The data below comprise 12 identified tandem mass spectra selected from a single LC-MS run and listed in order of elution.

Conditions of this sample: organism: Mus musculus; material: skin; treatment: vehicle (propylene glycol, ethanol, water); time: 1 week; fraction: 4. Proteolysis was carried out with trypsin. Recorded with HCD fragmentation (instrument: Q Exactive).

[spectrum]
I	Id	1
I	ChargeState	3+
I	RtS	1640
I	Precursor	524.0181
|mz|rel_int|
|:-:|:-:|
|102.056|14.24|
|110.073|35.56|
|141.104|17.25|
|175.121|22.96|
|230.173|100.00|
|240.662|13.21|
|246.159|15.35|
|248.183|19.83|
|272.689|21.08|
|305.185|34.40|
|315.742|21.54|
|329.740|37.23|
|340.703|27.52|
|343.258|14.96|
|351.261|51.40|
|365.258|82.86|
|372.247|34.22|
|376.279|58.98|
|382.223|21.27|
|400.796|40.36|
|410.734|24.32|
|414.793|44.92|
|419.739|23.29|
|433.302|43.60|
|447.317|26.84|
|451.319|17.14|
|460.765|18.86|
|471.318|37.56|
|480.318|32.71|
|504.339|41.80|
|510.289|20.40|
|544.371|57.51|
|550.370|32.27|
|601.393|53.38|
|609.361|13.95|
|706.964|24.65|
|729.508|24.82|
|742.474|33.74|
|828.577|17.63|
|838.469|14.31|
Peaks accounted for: cleaved tag 230.17 | y3++ 272.69 | b2++ 329.74 | b3++ 365.26 | y1 376.28 | b4++ 414.79 | y2 447.32 | y3 544.37 | b3 729.51 | y5 742.47 | b4 828.58
ID: [+229.1629]-K[+229.1629]AAVPTPAK[+229.1629]
Probability correct: 0.99
Precursor error: +6.5 ppm; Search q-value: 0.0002; Protein match: Nucleolin (Ncl, P09405); Stretches of unproven order: K1-A2, P5-T6

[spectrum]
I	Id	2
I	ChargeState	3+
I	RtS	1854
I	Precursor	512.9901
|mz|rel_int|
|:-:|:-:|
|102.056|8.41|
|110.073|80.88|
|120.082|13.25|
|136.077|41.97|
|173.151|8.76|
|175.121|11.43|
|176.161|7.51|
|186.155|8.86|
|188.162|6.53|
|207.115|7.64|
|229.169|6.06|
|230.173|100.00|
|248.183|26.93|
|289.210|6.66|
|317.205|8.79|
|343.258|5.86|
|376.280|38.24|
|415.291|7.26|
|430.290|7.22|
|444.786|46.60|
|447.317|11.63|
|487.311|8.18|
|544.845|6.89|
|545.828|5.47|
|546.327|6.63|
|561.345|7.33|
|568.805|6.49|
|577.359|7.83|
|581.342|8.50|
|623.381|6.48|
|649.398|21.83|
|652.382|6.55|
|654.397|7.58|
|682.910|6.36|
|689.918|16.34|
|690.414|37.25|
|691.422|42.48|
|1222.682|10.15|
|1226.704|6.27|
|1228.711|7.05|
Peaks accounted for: cleaved tag 230.17 | a1 289.21 | b1 317.21 | y1 376.28 | y2-NH3 430.29 | b4++ 444.79 | y2 447.32 | b6++ 545.83 | b6++ isotope 546.33 | y6++ 561.35 | b7++ 581.34 | y4 649.40
ID: [+229.1629]-SVK[+229.1629]DAMAK[+229.1629]
Probability correct: 0.99
Precursor error: +11.1 ppm; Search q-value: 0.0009; Protein match: Reticulon-4 (Rtn4, Q99P72); Stretches of unproven order: K3-D4, A5-M6

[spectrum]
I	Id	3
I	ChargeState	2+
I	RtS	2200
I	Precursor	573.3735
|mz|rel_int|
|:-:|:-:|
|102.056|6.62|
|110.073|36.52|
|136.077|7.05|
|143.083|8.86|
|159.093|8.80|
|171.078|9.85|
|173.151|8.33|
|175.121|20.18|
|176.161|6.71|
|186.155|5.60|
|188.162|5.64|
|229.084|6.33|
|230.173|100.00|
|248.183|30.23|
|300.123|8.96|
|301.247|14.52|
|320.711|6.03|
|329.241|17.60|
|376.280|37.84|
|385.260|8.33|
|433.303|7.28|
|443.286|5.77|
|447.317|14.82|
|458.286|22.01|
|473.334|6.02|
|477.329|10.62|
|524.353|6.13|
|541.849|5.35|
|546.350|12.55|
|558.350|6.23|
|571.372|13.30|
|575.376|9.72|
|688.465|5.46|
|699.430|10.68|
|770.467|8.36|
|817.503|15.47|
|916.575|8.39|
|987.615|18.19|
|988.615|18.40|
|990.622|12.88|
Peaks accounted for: imm(E) 102.06 | cleaved tag 230.17 | a1 301.25 | b1 329.24 | y1 376.28 | y2 447.32 | b2 458.29 | y4-NH3 558.35 | b3 571.37 | y4 575.38 | y5 688.47 | b5 699.43 | b6 770.47 | y6 817.50
ID: [+229.1629]-VELAGAK[+229.1629]
Probability correct: 0.98
Precursor error: +9.0 ppm; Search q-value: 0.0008; Protein match: Septin-9 (Septin9, Q80UG5); Stretches of unproven order: A4-G5

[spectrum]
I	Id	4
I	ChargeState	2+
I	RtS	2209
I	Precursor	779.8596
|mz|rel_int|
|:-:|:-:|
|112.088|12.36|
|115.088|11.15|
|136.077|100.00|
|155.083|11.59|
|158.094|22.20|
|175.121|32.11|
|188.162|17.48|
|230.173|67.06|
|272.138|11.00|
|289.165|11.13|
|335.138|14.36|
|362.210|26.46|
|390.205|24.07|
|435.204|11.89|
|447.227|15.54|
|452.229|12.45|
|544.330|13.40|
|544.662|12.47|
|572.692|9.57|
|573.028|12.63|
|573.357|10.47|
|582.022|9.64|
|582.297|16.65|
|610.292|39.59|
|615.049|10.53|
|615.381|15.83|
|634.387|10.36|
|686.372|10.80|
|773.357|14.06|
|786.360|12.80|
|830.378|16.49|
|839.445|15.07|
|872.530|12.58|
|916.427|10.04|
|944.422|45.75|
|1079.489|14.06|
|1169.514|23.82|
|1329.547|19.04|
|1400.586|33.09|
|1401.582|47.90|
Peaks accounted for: imm(R-NH3) 112.09 | imm(Y) 136.08 | y1-NH3 158.09 | y1 175.12 | cleaved tag 230.17 | y3-NH3 272.14 | y3 289.17 | int(YGN) 335.14 | a1 362.21 | b1 390.21 | y4-NH3 435.20 | b2 447.23 | y4 452.23 | a3 582.30 | b3 610.29 | b4 773.36 | y7 786.36 | b5 830.38 | a6 916.43 | b6 944.42 | y10 1169.51
ID: [+229.1629]-C[+57.0215]GYYGNYYGGR
Probability correct: 0.99
Precursor error: +11.1 ppm; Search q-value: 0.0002; Stretches of unproven order: none

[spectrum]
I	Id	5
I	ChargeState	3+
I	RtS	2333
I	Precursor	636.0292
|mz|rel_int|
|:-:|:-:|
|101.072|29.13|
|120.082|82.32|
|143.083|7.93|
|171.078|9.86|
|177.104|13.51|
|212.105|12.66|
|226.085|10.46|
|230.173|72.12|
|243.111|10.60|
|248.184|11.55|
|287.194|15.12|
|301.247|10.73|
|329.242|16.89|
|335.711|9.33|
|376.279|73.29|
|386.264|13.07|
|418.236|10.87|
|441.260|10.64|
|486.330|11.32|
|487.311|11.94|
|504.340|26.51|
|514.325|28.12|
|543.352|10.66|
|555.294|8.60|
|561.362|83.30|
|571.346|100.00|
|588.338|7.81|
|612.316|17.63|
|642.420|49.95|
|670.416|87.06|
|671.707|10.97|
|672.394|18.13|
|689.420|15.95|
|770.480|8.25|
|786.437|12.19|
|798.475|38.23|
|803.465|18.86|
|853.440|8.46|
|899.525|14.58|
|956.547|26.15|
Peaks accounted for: imm(Q) 101.07 | imm(F) 120.08 | cleaved tag 230.17 | int(NQ) 243.11 | a1 301.25 | b1 329.24 | y1 376.28 | b2 386.26 | a3 486.33 | y2-NH3 487.31 | y2 504.34 | b3 514.33 | y3-H2O 543.35 | y3 561.36 | b4 571.35 | a5 642.42 | b5 670.42 | y4-NH3 672.39 | y4 689.42 | a6 770.48 | y5-NH3 786.44 | b6 798.48 | y5 803.47 | b7 899.53 | b8 956.55
ID: [+229.1629]-VGQGVQTGFNQGQK[+229.1629]
Probability correct: 0.99
Precursor error: +9.6 ppm; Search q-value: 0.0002; Protein match: Suprabasin (Sbsn, Q8CIT9); Stretches of unproven order: none

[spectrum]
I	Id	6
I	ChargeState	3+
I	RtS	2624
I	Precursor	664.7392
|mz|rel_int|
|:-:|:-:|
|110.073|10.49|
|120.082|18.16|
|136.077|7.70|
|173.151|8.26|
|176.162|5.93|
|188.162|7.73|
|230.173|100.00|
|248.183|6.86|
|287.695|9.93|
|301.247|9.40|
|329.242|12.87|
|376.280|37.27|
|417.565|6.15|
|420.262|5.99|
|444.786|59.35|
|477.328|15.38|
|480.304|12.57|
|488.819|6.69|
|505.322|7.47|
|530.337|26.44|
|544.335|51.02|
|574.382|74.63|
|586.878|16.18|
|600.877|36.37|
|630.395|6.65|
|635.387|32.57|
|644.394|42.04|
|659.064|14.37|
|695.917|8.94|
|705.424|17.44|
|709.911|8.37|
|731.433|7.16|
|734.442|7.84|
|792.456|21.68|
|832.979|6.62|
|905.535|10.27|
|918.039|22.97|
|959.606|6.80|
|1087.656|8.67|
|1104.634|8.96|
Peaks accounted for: cleaved tag 230.17 | y3++ 287.70 | a1 301.25 | b1 329.24 | y1 376.28 | b4++ 444.79 | y2 477.33 | b5++ 480.30 | b6++ 544.34 | y3 574.38 | b7++ 600.88 | b8-H2O++ 635.39 | b8++ 644.39 | precursor-NH3+++ 659.06 | y4 705.42 | b9++ 709.91 | y5 792.46 | y6 905.54 | b5 959.61 | b6 1087.66 | y8 1104.63
ID: [+229.1629]-VSK[+229.1629]DAQLSMPTK[+229.1629]
Probability correct: 0.99
Precursor error: +13.2 ppm; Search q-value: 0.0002; Protein match: Collagen alpha-1(V) chain (Col5a1, O88207); Stretches of unproven order: S2-D4

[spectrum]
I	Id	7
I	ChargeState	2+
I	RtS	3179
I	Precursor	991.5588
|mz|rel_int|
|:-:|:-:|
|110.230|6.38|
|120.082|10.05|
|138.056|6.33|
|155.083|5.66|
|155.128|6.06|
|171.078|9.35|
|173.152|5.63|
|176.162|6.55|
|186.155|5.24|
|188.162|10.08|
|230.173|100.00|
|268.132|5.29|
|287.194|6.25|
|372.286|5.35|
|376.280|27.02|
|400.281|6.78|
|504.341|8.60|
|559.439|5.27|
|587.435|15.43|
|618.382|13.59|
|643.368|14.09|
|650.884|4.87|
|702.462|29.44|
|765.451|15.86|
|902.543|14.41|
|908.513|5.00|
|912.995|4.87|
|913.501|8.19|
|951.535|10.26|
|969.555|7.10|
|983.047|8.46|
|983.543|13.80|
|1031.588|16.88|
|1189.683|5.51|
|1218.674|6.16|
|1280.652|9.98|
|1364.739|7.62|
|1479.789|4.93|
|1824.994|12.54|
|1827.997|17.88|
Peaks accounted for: imm(F) 120.08 | cleaved tag 230.17 | y1 376.28 | y2 504.34 | a1 559.44 | b1 587.44 | y3 618.38 | b2 702.46 | y4 765.45 | b4 902.54 | y5 951.54 | precursor-NH3++ 983.05 | precursor-NH3++ isotope 983.54 | b5 1031.59 | y8 1280.65 | b7 1364.74
ID: [+229.1629]-K[+229.1629]DAEEWFNQK[+229.1629]
Probability correct: 0.99
Precursor error: +7.7 ppm; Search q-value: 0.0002; Protein match: Keratin, type I cytoskeletal 10 (Krt10, P02535); Stretches of unproven order: A3-E4

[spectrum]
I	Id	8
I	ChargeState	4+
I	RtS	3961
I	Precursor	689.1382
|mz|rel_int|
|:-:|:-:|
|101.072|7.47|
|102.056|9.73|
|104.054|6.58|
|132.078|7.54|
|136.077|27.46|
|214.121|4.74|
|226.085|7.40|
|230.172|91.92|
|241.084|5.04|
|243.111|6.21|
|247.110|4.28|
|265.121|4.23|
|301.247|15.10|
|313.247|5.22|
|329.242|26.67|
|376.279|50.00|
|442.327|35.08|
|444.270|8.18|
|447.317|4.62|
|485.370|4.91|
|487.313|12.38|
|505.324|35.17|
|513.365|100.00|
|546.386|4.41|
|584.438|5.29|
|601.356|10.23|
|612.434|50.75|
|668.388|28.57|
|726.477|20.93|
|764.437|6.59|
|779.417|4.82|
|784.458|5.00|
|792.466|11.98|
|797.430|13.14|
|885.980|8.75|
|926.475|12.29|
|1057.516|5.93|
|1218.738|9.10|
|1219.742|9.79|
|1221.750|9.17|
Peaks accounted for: imm(Q) 101.07 | imm(E) 102.06 | imm(M) 104.05 | imm(Y) 136.08 | int(VN) 214.12 | cleaved tag 230.17 | int(NQ) 243.11 | a1 301.25 | b1 329.24 | y1 376.28 | b2 442.33 | a3 485.37 | y2-H2O 487.31 | y2 505.32 | b3 513.37 | a4 584.44 | int(NEK[+229.1629]) 601.36 | b4 612.43 | y3 668.39 | b5 726.48 | y8++ 764.44 | y4-H2O 779.42 | b10++ 792.47 | y4 797.43 | y10++ 885.98 | y5 926.48 | y6 1057.52
ID: [+229.1629]-VLAVNQENEK[+229.1629]LMEEYEK[+229.1629]
Probability correct: 0.99
Precursor error: +11.3 ppm; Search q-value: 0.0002; Protein match: Alpha-actinin-3 (Actn3, O88990); Stretches of unproven order: Q6-E7, N8-E9

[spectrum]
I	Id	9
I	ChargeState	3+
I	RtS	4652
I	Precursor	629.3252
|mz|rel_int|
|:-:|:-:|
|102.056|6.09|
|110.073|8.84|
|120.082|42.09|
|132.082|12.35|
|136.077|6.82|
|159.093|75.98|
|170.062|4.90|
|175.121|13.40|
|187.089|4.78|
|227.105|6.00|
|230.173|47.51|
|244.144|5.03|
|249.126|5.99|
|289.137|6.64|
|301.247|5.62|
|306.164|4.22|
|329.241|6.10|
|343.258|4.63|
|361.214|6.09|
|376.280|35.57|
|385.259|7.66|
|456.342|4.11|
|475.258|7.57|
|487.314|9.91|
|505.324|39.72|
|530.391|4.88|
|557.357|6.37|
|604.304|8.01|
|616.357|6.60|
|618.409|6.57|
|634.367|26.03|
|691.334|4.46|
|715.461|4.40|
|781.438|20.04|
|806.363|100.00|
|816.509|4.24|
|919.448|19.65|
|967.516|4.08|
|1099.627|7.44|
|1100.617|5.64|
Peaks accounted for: imm(E) 102.06 | imm(F) 120.08 | imm(W) 159.09 | cleaved tag 230.17 | b1 361.21 | y1 376.28 | b2 475.26 | y2-H2O 487.31 | y2 505.32 | b3 604.30 | y3-H2O 616.36 | y3 634.37 | b4 691.33 | y4 781.44 | b5 806.36 | b6 919.45 | y5 967.52
ID: [+229.1629]-MNESDIWFEEK[+229.1629]
Probability correct: 0.99
Precursor error: +10.8 ppm; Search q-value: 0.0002; Protein match: Sorting nexin-1 (Snx1, Q9WV80); Stretches of unproven order: none

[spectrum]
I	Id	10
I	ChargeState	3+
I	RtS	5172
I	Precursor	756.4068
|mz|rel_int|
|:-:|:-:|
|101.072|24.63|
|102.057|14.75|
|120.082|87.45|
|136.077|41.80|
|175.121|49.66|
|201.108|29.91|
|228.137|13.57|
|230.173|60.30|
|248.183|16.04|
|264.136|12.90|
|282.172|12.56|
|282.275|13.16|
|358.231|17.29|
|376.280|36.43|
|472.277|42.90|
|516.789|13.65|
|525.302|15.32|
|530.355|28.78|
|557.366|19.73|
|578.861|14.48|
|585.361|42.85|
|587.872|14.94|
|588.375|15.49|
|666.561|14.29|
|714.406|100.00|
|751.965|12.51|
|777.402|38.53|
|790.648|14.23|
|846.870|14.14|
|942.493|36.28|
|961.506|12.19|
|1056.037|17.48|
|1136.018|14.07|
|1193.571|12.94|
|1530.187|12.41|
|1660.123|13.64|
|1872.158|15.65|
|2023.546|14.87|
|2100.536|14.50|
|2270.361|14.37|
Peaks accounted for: imm(Q) 101.07 | imm(E) 102.06 | imm(F) 120.08 | imm(Y) 136.08 | y1 175.12 | int(NL) 228.14 | cleaved tag 230.17 | b1 358.23 | b2 472.28 | y8-NH3++ 516.79 | y8++ 525.30 | a3 557.37 | b3 585.36 | b4 714.41 | y12++ 777.40 | b6 942.49
ID: [+229.1629]-QNLEPMFEQYISNLRR
Probability correct: 0.90
Precursor error: +11.2 ppm; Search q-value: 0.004; Stretches of unproven order: P5-M6, F7-E8, Q9-R15

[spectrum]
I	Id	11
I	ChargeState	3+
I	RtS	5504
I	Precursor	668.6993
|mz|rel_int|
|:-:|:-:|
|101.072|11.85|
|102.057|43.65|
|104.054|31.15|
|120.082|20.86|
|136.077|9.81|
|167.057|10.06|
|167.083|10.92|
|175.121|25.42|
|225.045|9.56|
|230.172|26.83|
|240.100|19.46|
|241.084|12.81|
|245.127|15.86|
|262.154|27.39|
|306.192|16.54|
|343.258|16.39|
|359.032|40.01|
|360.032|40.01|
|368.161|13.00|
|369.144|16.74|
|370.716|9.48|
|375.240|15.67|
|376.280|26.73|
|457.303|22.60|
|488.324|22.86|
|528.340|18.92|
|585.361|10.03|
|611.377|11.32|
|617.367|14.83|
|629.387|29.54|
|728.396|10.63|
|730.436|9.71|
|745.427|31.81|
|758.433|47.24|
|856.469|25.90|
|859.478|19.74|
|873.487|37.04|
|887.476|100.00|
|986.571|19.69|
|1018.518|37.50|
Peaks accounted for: imm(Q) 101.07 | imm(E) 102.06 | imm(M) 104.05 | y1 175.12 | cleaved tag 230.17 | y2-NH3 245.13 | y2 262.15 | b1 343.26 | y3 375.24 | b2 457.30 | y4 488.32 | b3 528.34 | b4-H2O 611.38 | y5 617.37 | b4 629.39 | y6-NH3 728.40 | a5 730.44 | y6 745.43 | b5 758.43 | y7-NH3 856.47 | a6 859.48 | y7 873.49 | b6 887.48 | y8 986.57 | b7 1018.52
ID: [+229.1629]-LNATEEMLQQELLSR
Probability correct: 0.99
Precursor error: +10.0 ppm; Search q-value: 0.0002; Protein match: Liprin-beta-1 (Ppfibp1, Q8C8U0); Stretches of unproven order: none

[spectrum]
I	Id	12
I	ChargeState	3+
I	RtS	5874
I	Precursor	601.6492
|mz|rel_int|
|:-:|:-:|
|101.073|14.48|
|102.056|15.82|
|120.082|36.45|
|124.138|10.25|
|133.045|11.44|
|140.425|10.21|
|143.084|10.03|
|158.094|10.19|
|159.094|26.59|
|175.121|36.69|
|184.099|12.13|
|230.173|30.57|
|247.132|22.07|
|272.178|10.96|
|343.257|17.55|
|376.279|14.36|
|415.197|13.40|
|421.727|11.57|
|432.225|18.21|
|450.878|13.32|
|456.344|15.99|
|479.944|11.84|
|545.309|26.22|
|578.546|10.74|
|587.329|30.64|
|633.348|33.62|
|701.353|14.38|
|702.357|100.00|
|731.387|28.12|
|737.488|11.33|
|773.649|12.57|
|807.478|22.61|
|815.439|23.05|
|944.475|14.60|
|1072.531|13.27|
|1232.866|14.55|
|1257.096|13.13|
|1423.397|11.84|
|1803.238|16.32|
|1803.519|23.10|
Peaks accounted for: imm(Q) 101.07 | imm(E) 102.06 | y1-NH3 158.09 | imm(W) 159.09 | y1 175.12 | cleaved tag 230.17 | y3-NH3 415.20 | y3 432.23 | y4 545.31 | b3 587.33 | b4 702.36 | y5 731.39 | b5 815.44 | b6 944.48 | b7 1072.53
ID: [+229.1629]-ELDDLEQWIQER
Probability correct: 0.98
Precursor error: +11.5 ppm; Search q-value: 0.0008; Protein match: Spectrin beta chain (Sptbn2, Q68FG2); Stretches of unproven order: E1-D3, Q10-E11